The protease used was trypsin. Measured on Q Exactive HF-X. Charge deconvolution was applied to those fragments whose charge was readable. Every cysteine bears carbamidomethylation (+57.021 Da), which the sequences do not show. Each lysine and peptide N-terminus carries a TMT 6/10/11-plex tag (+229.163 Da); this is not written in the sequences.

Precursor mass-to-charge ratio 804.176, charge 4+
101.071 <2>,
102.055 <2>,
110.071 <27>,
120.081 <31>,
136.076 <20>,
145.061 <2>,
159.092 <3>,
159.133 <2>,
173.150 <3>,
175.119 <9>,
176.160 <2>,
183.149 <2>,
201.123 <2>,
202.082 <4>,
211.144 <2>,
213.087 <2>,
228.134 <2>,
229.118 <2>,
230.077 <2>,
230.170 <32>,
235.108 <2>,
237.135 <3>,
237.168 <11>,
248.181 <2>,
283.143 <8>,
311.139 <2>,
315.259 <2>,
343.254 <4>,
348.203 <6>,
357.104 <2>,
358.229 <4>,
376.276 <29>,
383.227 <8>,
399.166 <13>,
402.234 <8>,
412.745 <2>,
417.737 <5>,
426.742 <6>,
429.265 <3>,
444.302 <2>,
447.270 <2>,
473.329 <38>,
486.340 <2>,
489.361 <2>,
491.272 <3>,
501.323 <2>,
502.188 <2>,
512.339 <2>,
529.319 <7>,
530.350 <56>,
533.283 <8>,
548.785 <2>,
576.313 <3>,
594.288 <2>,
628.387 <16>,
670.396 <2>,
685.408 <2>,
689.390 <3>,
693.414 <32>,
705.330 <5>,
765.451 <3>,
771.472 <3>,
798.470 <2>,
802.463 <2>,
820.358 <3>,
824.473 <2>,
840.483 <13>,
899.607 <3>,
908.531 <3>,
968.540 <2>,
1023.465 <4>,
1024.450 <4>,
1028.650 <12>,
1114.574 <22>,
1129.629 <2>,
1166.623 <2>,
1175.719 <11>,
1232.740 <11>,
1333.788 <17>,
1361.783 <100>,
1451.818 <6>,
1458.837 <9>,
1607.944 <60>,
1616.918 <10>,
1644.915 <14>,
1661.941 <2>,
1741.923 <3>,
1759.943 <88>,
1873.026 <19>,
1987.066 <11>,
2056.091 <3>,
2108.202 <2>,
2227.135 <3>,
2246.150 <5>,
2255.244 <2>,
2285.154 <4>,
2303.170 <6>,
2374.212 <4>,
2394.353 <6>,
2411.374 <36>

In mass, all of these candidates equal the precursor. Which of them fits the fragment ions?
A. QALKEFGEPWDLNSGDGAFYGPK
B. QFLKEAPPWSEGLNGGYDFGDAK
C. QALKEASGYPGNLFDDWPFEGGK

Option A. b and y ions with a match: 22 for A, 5 for B and 5 for C.

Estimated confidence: 99%
Labelled peaks:
101.07 → Imm-Q
102.06 → Imm-E
120.08 → Imm-F
136.08 → Imm-Y
145.06 → int(SG)
159.09 → Imm-W
201.12 → int(DL-28)
202.08 → int(NS)
228.13 → int(LN)
229.12 → int(DL)
230.08 → int(GDG)
230.17 → tag ion
237.17 → y2^2
283.14 → int(FY-28)
311.14 → int(FY)
358.23 → b1
376.28 → y1
399.17 → int(PWD)
429.27 → b2
473.33 → y2
512.34 → y3-18
530.35 → y3
533.28 → y8-18^2
693.41 → y4
840.48 → y5
899.61 → b4
968.54 → y7
1028.65 → b5
1114.57 → b16-18^2
1175.72 → b6
1232.74 → b7
1333.79 → a8
1361.78 → b8
1458.84 → b9
1616.92 → a10
1644.92 → b10
1741.92 → b11-18
1759.94 → b11
1873.03 → b12
1987.07 → b13
2056.09 → b14-18
2246.15 → b16
2285.15 → b17-18
2303.17 → b17
2374.21 → b18